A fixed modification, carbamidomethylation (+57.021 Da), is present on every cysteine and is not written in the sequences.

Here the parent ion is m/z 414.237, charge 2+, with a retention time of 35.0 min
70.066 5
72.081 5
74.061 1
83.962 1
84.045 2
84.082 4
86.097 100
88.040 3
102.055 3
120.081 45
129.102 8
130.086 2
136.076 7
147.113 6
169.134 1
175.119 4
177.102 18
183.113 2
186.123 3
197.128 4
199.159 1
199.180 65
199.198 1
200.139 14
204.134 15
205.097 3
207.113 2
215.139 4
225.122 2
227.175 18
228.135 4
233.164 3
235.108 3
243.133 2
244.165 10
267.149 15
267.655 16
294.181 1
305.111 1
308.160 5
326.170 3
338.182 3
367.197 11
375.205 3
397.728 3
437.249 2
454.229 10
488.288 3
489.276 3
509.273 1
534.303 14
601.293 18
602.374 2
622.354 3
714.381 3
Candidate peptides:
1. LLFSYGK (99%)
Modifications: none
Chemical formula: C41H62N8O10
Theoretical neutral mass: 826.4589 Da
Matched intensity: 65%
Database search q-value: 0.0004
Source protein: glutathione transferase (PSYICH_LOCUS2825, A0A9P0CIJ5)
Position in protein: 20-26
Organism: Psylliodes chrysocephalus
Observed mass: 826.459 Da
Identified fragments:
84.082 imm(K-17)
86.097 imm(L/I)
120.081 imm(F)
129.102 y1-18
130.086 y1-17
136.076 imm(Y)
147.113 y1
186.123 y2-18
199.180 a2
204.134 y2
207.113 internal-FS-28
227.175 b2
235.108 internal-FS
367.197 y3
454.229 y4
601.293 y5
714.381 y6

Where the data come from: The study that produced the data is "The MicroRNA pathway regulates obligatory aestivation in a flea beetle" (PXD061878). Organism: Psylliodes chrysocephalus. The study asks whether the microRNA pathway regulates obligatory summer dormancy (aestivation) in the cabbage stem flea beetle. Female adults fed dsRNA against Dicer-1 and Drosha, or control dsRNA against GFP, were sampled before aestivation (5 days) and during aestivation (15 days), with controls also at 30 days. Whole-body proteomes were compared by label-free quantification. Experimental condition: material: whole body, adult females (pool of 4). Protease used: trypsin. Fragmentation was carried out by HCD, with Q Exactive as the instrument.